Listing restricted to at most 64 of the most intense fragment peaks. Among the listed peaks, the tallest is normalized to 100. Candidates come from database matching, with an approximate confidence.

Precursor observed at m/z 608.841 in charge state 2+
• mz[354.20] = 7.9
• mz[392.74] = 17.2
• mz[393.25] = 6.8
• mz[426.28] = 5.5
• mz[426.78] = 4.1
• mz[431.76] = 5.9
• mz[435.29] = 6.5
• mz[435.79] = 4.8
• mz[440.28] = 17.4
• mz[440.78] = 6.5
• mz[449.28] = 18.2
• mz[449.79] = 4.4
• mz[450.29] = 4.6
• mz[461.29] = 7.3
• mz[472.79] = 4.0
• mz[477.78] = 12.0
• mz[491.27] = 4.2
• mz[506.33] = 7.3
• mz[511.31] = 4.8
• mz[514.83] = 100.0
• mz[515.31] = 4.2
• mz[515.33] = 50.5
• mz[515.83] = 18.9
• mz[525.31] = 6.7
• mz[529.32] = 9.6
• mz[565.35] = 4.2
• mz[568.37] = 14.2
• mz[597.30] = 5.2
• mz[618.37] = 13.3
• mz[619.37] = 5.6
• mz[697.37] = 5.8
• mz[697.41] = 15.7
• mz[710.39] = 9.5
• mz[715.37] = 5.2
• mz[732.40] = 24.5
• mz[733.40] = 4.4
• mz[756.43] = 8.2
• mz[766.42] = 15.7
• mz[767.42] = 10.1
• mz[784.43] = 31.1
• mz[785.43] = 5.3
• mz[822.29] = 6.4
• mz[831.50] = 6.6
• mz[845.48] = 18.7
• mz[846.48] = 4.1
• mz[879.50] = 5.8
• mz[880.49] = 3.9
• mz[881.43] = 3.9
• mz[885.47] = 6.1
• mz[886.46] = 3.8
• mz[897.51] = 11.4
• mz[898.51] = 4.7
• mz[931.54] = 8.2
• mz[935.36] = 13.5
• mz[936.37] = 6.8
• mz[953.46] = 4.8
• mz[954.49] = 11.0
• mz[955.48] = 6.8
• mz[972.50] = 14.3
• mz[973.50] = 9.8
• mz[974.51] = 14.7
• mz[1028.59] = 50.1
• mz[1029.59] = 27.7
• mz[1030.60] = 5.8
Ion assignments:
* 461.29 = y4+
* 514.83 = y9++
* 515.33 = b5+
* 756.43 = b7+
* 885.47 = b8+
* 886.46 = b8+ isotope
* 931.54 = y8+
* 954.49 = b9-H2O+
* 972.50 = b9+
* 973.50 = b9+ isotope
* 1028.59 = y9+
* 1029.59 = y9+ isotope
Top hit: STPTKLQESLL
Estimated confidence: high, 99%
Next best: none in contention
Modified residues: none
Molecular formula: C53H93N13O19
Calculated mass: 1215.6711 Da
Intensity explained: 39%
From protein: S-arrestin (SAG, P10523)
Position in protein: 102-112
Taxon: Homo sapiens
Precursor neutral mass: 1215.667 Da

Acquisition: Source organism: Homo sapiens. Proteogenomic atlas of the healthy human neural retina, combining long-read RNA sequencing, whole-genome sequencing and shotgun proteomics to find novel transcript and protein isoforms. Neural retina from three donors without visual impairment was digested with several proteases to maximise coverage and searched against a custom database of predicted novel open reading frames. Sample conditions: material: neural retina; clinical group: healthy (no visual impairment). Digest: chymotrypsin. Instrument of acquisition: timsTOF Pro 2. Fragment tolerance: 0.5 m/z.